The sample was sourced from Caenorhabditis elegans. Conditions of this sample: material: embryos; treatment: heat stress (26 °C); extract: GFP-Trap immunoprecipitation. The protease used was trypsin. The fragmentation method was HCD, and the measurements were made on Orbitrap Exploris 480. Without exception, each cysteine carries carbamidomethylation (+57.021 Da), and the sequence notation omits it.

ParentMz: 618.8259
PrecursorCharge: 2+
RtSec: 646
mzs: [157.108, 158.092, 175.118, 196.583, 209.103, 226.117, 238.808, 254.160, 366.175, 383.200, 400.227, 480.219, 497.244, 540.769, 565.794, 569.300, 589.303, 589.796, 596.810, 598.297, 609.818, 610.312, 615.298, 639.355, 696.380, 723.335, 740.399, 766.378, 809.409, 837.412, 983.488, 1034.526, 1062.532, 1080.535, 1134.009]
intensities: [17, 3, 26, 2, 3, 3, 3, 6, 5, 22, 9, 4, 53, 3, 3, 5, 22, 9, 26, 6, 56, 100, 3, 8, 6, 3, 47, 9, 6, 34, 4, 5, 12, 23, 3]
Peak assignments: 175.118 y1, 400.227 y3, 639.355 y6, 740.399 y7, 983.488 y10, 1080.535 y11, 540.769 y11++, 254.160 b2, 497.244 b5, 598.297 b6, 766.378 b8, 837.412 b9, 1062.532 b11, 157.108 y1-H2O, 158.092 y1-NH3, 383.200 y3-NH3, 480.219 b5-NH3, 1034.526 a11, 609.818 precursor-H2O++, 610.312 precursor-NH3++, 226.117 int PQ
Sequence: RPGADTPAAPQR
Probability: 0.99
PTMs: none
Molecular formula: C51H85N19O17
Precursor error: +0.1 ppm
Protein match: Zinc metalloproteinase nas-34 (hch-1, Q21059)
Taxon: Caenorhabditis elegans
Measured neutral mass: 1235.637 Da